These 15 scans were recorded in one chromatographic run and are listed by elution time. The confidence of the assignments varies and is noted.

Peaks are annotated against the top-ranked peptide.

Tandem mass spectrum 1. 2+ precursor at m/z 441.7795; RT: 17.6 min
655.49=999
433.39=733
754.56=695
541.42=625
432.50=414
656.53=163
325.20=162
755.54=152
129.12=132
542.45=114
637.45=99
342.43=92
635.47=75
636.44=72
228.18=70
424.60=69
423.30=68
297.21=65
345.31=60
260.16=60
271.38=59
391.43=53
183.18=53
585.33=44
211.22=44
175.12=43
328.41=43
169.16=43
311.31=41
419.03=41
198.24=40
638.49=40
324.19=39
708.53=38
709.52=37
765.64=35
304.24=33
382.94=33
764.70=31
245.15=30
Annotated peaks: y1 = 175.12; y3 = 345.31; y5 = 541.42; y6 = 655.49; y7 = 754.56; b2 = 228.18; b3 = 342.43; b7 = 708.53; y6-H2O = 637.45; b2-NH3 = 211.22; b3-H2O = 324.19; b3-NH3 = 325.20; p-H2O++ = 432.50; y5 iso1 = 542.45; y6 iso1 = 656.53; y7 iso1 = 755.54
Sequences that fit:
1. KVNPVGLR (0.99)
Elemental formula: C39H71N13O10; Residues the ladder does not order: P4-V5, G6-L7

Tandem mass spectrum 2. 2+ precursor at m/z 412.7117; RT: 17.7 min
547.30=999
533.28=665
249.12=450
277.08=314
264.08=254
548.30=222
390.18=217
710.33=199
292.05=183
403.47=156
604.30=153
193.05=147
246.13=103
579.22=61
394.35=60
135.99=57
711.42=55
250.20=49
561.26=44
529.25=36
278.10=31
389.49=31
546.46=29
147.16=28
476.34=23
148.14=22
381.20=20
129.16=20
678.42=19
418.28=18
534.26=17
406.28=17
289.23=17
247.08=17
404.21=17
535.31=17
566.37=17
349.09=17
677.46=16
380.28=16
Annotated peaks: y1 = 147.16; y2 = 246.13; y4 = 476.34; y5 = 533.28; y6 = 604.30; b2 = 292.05; b5 = 579.22; b5-H2O = 561.26; a1 = 193.05; a2 = 264.08; p-H2O++ = 403.47; imm. Y = 135.99; y5 iso1 = 534.26
Sequences that fit:
1. [Carbamidomethyl]-YAGTEVK (0.85)
Elemental formula: C36H57N9O13; Residues the ladder does not order: T4-E5

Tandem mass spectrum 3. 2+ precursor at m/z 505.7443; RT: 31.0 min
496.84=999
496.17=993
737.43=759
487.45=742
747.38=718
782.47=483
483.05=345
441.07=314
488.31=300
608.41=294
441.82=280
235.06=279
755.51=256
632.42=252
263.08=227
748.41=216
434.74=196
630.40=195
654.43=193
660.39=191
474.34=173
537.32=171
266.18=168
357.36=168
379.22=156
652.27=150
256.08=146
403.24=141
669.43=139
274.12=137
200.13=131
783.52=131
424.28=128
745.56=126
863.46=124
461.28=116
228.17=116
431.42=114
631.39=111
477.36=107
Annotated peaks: y3 = 424.28; y4 = 537.32; y5 = 608.41; y6 = 737.43; b2 = 274.12; b3 = 403.24; b4 = 474.34; b2-H2O = 256.08; p-H2O++ = 496.84
Sequences that fit:
1. [Carbamidomethyl]-SEEALNYK (0.60)
2. SE[Carbamidomethyl]EALNYK (0.05)
Too few site-determining ions to place the modification firmly.

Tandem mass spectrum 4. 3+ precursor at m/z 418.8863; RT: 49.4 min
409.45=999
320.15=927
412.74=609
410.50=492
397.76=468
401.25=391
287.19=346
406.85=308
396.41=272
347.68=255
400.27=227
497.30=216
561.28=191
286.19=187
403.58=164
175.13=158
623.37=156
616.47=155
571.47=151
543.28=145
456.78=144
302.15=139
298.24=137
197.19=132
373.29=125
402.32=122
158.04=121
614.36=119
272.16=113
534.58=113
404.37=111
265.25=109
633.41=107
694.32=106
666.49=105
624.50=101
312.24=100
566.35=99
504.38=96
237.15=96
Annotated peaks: y1 = 175.13; y4 = 504.38; y5 = 561.28; y7++ = 373.29; b5 = 623.37; b5++ = 312.24; b6 = 694.32; b6++ = 347.68; y2-H2O or y5-H2O++ = 272.16
Sequences that fit:
1. SVH[Carbamidomethyl]ELAGTLDR (0.40)
2. [Carbamidomethyl]-SVHELAGTLDR (0.15)
3. SVHE[Carbamidomethyl]LAGTLDR (0.10)
Too few site-determining ions to place the modification firmly.

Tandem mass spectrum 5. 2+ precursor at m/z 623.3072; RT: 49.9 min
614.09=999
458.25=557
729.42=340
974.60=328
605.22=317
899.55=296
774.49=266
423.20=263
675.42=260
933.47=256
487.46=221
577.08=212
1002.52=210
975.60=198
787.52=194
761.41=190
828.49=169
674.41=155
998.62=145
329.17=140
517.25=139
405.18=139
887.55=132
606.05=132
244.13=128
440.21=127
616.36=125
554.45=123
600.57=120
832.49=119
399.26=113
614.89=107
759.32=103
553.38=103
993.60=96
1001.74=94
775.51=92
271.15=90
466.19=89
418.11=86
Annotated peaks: y2 = 244.13; y6 = 616.36; y7 = 729.42; y8 = 828.49; y9 = 899.55; y10 = 998.62; b4 = 418.11; b5 = 517.25; b7 = 759.32; b10 = 1002.52; b3-H2O = 329.17; p-H2O++ = 614.09
Sequences that fit:
1. SC[Carbamidomethyl]VAVLEGGEPK (0.90)
Elemental formula: C52H88N14O19S; Residues the ladder does not order: S1-C2, G8-E10, P11-K12

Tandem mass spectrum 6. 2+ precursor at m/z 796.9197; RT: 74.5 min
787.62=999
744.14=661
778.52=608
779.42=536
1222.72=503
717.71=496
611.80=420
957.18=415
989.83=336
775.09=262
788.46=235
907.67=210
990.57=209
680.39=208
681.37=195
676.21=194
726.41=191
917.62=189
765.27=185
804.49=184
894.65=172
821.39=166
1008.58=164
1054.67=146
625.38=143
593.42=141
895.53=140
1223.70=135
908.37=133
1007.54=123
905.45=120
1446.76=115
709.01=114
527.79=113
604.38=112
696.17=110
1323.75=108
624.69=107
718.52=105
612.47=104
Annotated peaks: y5 = 604.38; y7 = 804.49; y8 = 917.62; y9 = 1054.67; y9++ = 527.79; y11 = 1222.72; y11++ = 611.80; y12 = 1323.75; y13++ = 726.41; b13 = 1446.76; y13-H2O++ or y6 = 717.71; p-H2O++ = 787.62; y11 iso1 = 1223.70
Sequences that fit:
1. [Delta:H(2)C(2)]-DQTPAHLSLSQELK (0.85)
Residues the ladder does not order: P4-A5, S8-L9, S10-L13

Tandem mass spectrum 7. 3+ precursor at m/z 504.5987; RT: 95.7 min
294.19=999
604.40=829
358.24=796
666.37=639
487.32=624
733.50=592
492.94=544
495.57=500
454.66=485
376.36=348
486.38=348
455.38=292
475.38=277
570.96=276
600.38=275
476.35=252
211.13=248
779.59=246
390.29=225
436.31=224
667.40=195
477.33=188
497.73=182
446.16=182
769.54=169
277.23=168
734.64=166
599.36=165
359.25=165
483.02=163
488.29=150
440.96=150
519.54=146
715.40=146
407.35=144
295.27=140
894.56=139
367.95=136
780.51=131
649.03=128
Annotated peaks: none
Sequences that fit: not identified

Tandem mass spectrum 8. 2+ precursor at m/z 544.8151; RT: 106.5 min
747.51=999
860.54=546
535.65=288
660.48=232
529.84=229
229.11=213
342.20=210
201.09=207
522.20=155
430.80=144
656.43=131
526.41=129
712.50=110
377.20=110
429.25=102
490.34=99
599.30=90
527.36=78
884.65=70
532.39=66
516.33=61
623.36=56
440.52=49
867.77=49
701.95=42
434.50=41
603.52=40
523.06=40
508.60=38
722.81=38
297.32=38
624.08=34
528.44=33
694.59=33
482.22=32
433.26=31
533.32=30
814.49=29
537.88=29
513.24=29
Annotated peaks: y3 = 377.20; y4 = 490.34; y5 = 603.52; y6 = 660.48; y7 = 747.51; y8 = 860.54; y8++ = 430.80; b2 = 229.11; b3 = 342.20; b4 = 429.25; b6 = 599.30; b7 = 712.50; a2 = 201.09; p-H2O++ = 535.65
Sequences that fit:
1. DLISGIITEK (0.99)
Elemental formula: C48H85N11O17; Residues the ladder does not order: D1-L2, T8-K10

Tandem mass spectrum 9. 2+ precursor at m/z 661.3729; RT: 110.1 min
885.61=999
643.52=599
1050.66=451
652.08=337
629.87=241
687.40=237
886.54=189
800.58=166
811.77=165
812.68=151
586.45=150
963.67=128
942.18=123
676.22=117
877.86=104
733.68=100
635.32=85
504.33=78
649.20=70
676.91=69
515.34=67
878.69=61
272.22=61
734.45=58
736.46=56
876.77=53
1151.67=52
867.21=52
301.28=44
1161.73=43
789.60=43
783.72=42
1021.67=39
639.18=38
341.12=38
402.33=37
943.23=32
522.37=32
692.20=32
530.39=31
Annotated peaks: y3 = 301.28; y4 = 402.33; y5 = 515.34; y6 = 586.45; y7 = 687.40; y8 = 800.58; y9 = 963.67; y10 = 1050.66; y11 = 1151.67; b2 = 272.22; b4 = 522.37; b5 = 635.32; b6 = 736.46; b9 = 1021.67; b3-H2O = 341.12; b4-H2O = 504.33; b7-H2O = 789.60; p-H2O++ = 652.08
Sequences that fit:
1. [Carbamidomethyl]-LTSYITALTGPK (0.80)

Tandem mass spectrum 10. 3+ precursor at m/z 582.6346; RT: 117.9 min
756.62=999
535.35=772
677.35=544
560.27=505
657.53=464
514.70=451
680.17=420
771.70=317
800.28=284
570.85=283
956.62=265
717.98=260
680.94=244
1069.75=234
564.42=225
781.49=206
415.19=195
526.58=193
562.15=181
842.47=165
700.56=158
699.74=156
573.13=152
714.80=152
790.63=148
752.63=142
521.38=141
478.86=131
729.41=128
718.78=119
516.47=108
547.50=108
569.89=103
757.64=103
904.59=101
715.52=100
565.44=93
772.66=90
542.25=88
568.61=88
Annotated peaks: y4 = 415.19; y6 = 677.35; y7 = 790.63; y8 = 904.59; y13++ = 781.49; b6 = 729.41; b7 = 842.47; b8 = 956.62; b8++ = 478.86; b9 = 1069.75; b9++ = 535.35; b11-H2O++ = 657.53
Sequences that fit:
1. ALDKDWINLVYSTAH (0.90)
Elemental formula: C80H120N20O24; Residues the ladder does not order: A1-L2, D3-W6, V10-Y11, S12-H15

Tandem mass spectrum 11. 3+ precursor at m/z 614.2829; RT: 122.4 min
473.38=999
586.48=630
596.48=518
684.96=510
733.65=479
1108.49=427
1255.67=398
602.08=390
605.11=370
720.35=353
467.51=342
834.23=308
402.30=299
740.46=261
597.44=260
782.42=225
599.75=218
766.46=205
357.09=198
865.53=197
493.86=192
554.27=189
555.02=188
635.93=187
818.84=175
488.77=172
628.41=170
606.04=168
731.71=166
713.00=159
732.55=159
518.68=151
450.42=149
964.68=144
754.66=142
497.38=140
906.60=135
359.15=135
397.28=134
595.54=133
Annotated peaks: y3 = 402.30; y4 = 473.38; y5 = 586.48; y6 = 733.65; y8++ = 488.77; y13++ = 782.42; b6 = 766.46; b7 = 865.53; b9 = 1108.49; b9++ = 555.02; b10 = 1255.67; b10++ = 628.41; b11++ = 684.96; b12++ = 720.35; b14++ = 834.23
Sequences that fit:
1. [Carbamidomethyl]-GYDEDEVNEFLAQVR (0.65)

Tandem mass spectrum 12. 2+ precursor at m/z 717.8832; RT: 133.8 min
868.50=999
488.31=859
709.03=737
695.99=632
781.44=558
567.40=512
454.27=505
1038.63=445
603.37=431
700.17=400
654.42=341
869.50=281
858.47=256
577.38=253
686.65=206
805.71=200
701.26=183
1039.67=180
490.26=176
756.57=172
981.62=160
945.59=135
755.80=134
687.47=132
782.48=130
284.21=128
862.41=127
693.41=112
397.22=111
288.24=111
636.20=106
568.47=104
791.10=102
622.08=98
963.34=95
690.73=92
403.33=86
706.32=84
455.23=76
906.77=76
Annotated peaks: y2 = 288.24; y3 = 403.33; y4 = 490.26; y5 = 577.38; y7 = 781.44; y8 = 868.50; y9 = 981.62; y10 = 1038.63; b3 = 284.21; b4 = 397.22; b5 = 454.27; b6 = 567.40; b7 = 654.42; b9 = 858.47; b10 = 945.59; y6-H2O = 706.32; b8-H2O = 693.41; p-H2O++ = 709.03; b5 iso1 = 455.23; b6 iso1 = 568.47; y7 iso1 = 782.48; y8 iso1 = 869.50; y10 iso1 = 1039.67
Sequences that fit:
1. [Delta:H(2)C(2)]-SGLLGISGFSSDLR (0.85)
Residues the ladder does not order: S1-L3, G8-F9, L13-R14

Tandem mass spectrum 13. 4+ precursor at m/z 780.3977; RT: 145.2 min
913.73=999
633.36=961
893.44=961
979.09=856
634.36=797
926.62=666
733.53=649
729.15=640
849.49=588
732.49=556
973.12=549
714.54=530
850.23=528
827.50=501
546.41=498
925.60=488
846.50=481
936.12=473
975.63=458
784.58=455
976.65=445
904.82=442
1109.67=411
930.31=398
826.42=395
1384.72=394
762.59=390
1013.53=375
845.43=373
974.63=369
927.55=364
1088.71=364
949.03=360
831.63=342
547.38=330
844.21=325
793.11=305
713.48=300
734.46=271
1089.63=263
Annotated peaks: y13++ = 729.15; y14++ = 793.11; y15++ = 849.49; y16++ = 913.73; y17++ = 949.03; y22+++ = 844.21; y23+++ = 893.44; y24+++ = 936.12; y25+++ = 979.09; b9 = 1109.67
Sequences that fit:
1. ALEQFELYDLAQIQSPVHVFN[Deamidated]GLDDKK (0.70)

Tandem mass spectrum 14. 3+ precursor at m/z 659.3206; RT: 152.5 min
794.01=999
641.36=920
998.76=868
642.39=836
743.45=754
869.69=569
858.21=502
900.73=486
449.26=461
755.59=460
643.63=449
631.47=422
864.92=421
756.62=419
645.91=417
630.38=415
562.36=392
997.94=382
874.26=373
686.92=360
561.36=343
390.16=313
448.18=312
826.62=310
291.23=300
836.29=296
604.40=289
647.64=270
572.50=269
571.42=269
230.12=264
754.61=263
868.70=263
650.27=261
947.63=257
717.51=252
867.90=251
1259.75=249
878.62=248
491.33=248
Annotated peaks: y2 = 230.12; y3 = 390.16; y4 = 491.33; y5 = 604.40; y6 = 717.51; b9 = 947.63; b12 = 1259.75; b12++ = 630.38; b13++ = 686.92; b14++ = 743.45; b15++ = 794.01; b16++ = 874.26; b16-H2O++ = 864.92
Sequences that fit:
1. MNSVDLTADLQALLTC[Carbamidomethyl]PN (0.90)
Elemental formula: C82H138N22O30S2; Residues the ladder does not order: M1-D9, L10-A12, P17-N18

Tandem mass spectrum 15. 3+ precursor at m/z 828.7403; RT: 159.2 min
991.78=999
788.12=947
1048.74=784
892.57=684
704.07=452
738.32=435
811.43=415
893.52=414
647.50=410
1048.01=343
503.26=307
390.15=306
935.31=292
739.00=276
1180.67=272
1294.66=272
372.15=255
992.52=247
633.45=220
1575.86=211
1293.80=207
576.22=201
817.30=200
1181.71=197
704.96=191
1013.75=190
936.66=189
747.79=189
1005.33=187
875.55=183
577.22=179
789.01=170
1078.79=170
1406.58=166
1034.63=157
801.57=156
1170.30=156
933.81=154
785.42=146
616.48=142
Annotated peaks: y3 = 390.15; y4 = 503.26; y5 = 616.48; y7 = 892.57; y9 = 1078.79; b7 = 936.66; b9 = 1180.67; b10 = 1293.80; b10++ = 647.50; b11 = 1406.58; b11++ = 704.07; b12++ = 747.79; b15++ = 935.31; b17++ = 1048.01; y7-NH3 = 875.55; b12-H2O++ = 738.32; b13-NH3 = 1575.86; b13-H2O++ = 788.12; y8 or b16++ = 991.78; y7 iso1 = 893.52; b9 iso1 = 1181.71
Sequences that fit:
1. [Carbamidomethyl]-YQELDDDPFILSVFELLENK (0.30)

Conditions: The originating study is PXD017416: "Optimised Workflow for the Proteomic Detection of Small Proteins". The material is from Bacillus subtilis subsp. subtilis str. 168. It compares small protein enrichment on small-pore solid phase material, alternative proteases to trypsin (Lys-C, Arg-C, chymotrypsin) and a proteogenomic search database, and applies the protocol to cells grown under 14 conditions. Cells sonicated; optional small-protein enrichment on 8.5 nm pore styrene-divinylbenzene resin; TCEP/iodoacetamide; digestion with trypsin, Lys-C or Arg-C (RapiGest in main experiment); C18 tips; nanoLC C18 20 cm; top20 CID on Orbitrap Elite or top10 HCD on Q Exactive. Experimental condition: strain: 168 trp+; material: cells; extract: trypsin digest; method: LTQ Orbitrap Elite, CID. Protease used: trypsin. The technique used to fragment the peptides was CID. Expect fragment mass errors of up to 0.5 m/z.